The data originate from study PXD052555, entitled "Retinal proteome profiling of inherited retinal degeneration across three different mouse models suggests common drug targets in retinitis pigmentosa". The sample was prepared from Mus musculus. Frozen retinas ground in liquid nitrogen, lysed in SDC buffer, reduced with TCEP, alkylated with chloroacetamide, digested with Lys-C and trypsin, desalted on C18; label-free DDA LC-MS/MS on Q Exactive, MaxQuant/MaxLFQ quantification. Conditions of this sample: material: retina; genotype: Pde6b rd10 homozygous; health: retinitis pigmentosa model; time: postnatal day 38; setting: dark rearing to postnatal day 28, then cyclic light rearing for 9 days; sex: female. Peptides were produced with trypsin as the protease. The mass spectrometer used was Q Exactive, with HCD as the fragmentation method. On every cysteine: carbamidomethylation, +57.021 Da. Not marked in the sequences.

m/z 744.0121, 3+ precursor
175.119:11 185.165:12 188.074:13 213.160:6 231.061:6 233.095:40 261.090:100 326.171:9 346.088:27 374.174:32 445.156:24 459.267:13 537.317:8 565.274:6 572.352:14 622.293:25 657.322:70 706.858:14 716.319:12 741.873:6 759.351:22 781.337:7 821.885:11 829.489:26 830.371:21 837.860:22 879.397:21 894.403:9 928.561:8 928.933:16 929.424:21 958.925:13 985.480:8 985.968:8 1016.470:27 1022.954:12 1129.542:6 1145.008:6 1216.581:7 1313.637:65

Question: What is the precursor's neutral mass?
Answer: From (m/z − 1.00728) × 3 we get 2229.014 Da.

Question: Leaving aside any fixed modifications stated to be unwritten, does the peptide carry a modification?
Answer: No.

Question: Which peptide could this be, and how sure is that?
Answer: MEIVDDDVPSLWAHGFQDR
Reliability: high, 99%
Other contenders: -

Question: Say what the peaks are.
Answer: y1 at 175.119 | internal IV-CO at 185.165 | internal IV at 213.160 | internal DD at 231.061 | a2 at 233.095 | b2 at 261.090 | internal DDD at 346.088 | b3 at 374.174 | internal VDDD at 445.156 | y4 at 565.274 | y5 at 622.293 | y11^2 at 657.322 | y12^2 at 706.858 | y6 at 759.351 | y14^2 at 821.885 | y15^2 at 879.397 | y16^2 at 928.933 | y17^2 at 985.480 | y8 at 1016.470 | y10 at 1216.581 | y11 at 1313.637

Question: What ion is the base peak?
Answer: The peak at m/z 261.090 is the ion b2, which here means the first 2 residues (ME), charge 1+.

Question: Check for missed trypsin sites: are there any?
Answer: Zero.